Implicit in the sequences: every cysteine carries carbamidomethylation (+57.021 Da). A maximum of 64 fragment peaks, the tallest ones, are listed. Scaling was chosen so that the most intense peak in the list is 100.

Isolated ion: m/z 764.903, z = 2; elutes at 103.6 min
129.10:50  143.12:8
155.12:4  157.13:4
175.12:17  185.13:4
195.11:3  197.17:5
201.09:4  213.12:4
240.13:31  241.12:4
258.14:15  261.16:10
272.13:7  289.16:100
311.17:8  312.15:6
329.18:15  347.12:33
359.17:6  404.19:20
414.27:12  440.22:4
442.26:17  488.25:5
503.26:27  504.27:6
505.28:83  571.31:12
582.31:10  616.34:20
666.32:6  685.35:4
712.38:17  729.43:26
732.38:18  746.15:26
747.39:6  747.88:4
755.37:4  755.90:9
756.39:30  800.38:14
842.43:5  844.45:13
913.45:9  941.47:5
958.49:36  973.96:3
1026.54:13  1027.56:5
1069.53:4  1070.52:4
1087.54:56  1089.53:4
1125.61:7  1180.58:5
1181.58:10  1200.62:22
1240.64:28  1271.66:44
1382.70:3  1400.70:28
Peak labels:
175.12,y1 +R
289.16,y2 +N
404.19,y3 +D
503.26,y4 +V
616.34,y5 +I
729.43,y6 +L
844.45,y7 +D
958.49,y8 +N
1087.54,y9 +E
1200.62,y10 +I
1271.66,y11 +A
1400.70,y12 +E
258.14,b2 +KE
329.18,b3 +A
442.26,b4 +I
571.31,b5 +E
685.35,b6 +N
800.38,b7 +D
913.45,b8 +L
1026.54,b9 +I
1125.61,b10 +V
1240.64,b11 +D
272.13,y2-NH3
941.47,y8-NH3
1069.53,y9-H2O
1070.52,y9-NH3
1382.70,y12-H2O
240.13,b2-H2O
241.12,b2-NH3
311.17,b3-H2O
312.15,b3-NH3
414.27,a4
755.90,p-H2O 2+
756.39,p-NH3 2+
157.13,AI-CO internal
185.13,AI internal
201.09,EA internal
Leading candidate: KEAIENDLIVDNR
Probability: 50%
Competing matches: KEALENDLIVDNR 50%
The sequence fits with Ile and with Leu.

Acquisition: The protease here was trypsin. Mass spectrometer: Q Exactive. Fragmentation method: HCD.